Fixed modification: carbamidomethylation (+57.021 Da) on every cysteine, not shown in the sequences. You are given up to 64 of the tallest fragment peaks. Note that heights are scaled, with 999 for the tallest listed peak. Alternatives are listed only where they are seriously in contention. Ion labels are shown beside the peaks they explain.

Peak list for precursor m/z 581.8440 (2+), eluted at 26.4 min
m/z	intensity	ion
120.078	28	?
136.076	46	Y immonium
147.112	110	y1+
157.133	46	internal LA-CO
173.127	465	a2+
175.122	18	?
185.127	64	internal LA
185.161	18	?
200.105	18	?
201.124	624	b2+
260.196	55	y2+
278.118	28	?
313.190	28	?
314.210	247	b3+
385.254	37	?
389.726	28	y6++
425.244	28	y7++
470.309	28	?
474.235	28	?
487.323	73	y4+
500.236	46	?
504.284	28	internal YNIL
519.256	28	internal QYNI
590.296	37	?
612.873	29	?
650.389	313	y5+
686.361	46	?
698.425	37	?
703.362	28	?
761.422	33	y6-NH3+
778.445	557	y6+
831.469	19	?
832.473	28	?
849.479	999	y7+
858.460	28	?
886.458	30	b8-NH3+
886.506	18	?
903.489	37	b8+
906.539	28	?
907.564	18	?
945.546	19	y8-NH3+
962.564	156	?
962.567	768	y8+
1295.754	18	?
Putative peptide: SLLAQYNILK [near certain, 99%]
Mods: none; Formula: C54H91N13O15; Monoisotopic mass: 1161.6758 Da; Error: -2.0 ppm; Matched intensity: 86%; Cleavages seen: 7 of 9; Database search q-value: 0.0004; Precursor neutral mass: 1161.673 Da; Order not fixed by the main ion series: S1-L2, N7-I8

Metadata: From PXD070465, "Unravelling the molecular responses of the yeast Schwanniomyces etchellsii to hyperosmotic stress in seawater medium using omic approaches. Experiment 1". The sample: organism: Schwanniomyces etchellsii; strain: CECT 11406; material: yeast cells. Proteins were proteolysed with trypsin. The data come from TripleTOF 6600+.